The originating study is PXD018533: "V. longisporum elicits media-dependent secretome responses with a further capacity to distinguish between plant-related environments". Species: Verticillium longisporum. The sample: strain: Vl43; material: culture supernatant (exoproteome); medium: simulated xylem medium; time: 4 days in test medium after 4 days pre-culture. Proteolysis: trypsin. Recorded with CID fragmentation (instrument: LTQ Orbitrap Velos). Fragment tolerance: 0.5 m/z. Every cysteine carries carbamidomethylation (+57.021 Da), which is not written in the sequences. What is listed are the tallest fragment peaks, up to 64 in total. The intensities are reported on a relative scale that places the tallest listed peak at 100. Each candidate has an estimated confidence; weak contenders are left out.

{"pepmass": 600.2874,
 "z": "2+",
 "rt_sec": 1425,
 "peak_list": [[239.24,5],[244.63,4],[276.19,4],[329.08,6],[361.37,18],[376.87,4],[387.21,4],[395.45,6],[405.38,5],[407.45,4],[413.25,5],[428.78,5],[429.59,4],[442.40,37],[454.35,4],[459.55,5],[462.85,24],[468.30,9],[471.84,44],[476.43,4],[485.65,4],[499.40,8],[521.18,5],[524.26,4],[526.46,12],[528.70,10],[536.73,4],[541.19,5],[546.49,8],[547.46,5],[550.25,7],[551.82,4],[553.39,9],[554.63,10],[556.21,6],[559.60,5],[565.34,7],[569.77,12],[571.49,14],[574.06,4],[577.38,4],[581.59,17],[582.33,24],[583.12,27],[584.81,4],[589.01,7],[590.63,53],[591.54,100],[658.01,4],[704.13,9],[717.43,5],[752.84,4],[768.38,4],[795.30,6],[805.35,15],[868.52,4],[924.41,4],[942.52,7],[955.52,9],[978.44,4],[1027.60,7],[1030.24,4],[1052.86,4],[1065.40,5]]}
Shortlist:
1. AWHTLADEEK (confidence 98%)
PTMs: none | Elemental formula: C53H78N14O18 | Calculated monoisotopic mass: 1198.5619 Da | Explained intensity: 32% | Cleavages seen: 5 of 9 | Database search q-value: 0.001
Interpreted peaks: 276.19 y2; 387.21 y3-H2O; 462.85 b8++ or y8-H2O++; 468.30 a4; 471.84 y8++; 591.54 p-H2O++; 704.13 y6; 795.30 b7; 805.35 y7; 942.52 y8